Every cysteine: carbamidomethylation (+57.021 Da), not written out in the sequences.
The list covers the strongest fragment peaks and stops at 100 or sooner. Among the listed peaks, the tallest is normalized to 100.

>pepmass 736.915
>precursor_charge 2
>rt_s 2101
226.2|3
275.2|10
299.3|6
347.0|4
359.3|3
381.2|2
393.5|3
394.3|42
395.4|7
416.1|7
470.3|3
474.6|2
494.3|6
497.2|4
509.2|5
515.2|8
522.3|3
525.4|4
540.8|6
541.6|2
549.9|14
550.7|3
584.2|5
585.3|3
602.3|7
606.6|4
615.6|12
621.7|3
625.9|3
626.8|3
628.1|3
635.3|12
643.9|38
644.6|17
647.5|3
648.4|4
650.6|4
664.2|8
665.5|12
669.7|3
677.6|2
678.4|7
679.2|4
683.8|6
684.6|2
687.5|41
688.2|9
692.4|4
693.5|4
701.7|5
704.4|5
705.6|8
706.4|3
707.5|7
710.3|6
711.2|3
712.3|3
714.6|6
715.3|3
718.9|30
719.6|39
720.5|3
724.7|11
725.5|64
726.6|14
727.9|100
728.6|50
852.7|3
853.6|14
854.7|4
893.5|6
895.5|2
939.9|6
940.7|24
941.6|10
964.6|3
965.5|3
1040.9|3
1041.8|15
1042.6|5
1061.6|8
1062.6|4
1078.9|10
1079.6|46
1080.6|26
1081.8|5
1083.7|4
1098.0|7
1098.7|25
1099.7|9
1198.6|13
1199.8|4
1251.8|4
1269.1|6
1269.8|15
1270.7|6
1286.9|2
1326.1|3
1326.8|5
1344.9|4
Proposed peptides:
  VSGMGTSK(+6)PLDLAGK(+6) 99%
PTMs: a heavy SILAC label on K8 and a heavy SILAC label on K15; Calculated mass: 1471.8107 Da; Explained intensity: 51%; Bonds covered: 10 of 14; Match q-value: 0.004; Protein match: Nucleoporin NUP170 (NUP170, P38181); Taxon: Saccharomyces cerevisiae; Residues whose order the peaks leave open: P9-L10, L12-K15
Matched peaks: 394.3 -> y4+ | 719.6 -> y7+ | 853.6 -> y8+ | 940.7 -> y9+ | 1041.8 -> y10+ | 1098.7 -> y11+ | 549.9 -> y11++ | 615.6 -> y12++ | 643.9 -> y13++ | 687.5 -> y14++ | 964.6 -> b10+ | 1079.6 -> b11+ | 1269.8 -> y13-NH3+ | 226.2 -> b3-H2O+ | 515.2 -> b6-H2O+ | 602.3 -> b7-H2O+ | 1061.6 -> b11-H2O+ | 727.9 -> p-H2O++ | 395.4 -> y4+ M+1 | 720.5 -> y7+ M+1 | 854.7 -> y8+ M+1 | 941.6 -> y9+ M+1 | 1042.6 -> y10+ M+1 | 1080.6 -> b11+ M+1 | 1099.7 -> y11+ M+1 | 1270.7 -> y13-NH3+ M+1

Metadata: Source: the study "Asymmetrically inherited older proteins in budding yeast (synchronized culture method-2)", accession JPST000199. Source organism: Saccharomyces cerevisiae. Conditions of this sample: run type: fraction series; material: mother cells; time: one synchronized cell cycle from virgin G1 cells; fraction: 22. The digesting enzyme was trypsin. Spectrometer: LTQ Orbitrap. Fragment tolerance: 0.5 m/z.